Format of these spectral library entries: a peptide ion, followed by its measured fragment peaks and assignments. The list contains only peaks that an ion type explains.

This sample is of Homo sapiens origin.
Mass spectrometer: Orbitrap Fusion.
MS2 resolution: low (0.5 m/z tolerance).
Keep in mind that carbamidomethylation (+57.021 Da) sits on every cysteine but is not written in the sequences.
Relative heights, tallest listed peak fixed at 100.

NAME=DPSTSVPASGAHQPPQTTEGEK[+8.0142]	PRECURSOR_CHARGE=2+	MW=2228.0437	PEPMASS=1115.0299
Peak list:
994.4 | 100.0 (y9)
995.4 | 46.0 (y9 isotope)
1642.6 | 45.4 (y16)
822.0 | 38.0 (y16^2)
1643.6 | 35.1 (y16 isotope)
1057.4 | 34.7 (y21^2)
1235.4 | 25.2 (b13)
470.0 | 24.4 (y4 or b5-H2O)
569.2 | 22.2 (b6-H2O)
1218.4 | 22.2 (b13-NH3)
1219.4 | 17.5 (b13-NH3 isotope)
383.1 | 16.1 (b4-H2O)
452.1 | 15.4 (y4-H2O)
488.1 | 12.9 (b5)
1236.5 | 12.8 (b13 isotope)
755.2 | 12.7 (b8)
1387.5 | 11.5 (y13)
897.4 | 11.3 (y8)
1259.6 | 11.1 (y11)
973.4 | 9.0 (b20^2)
282.1 | 8.9 (b3-H2O)
587.2 | 8.7 (b6)
300.0 | 7.9 (b3)
Assignment confidence: high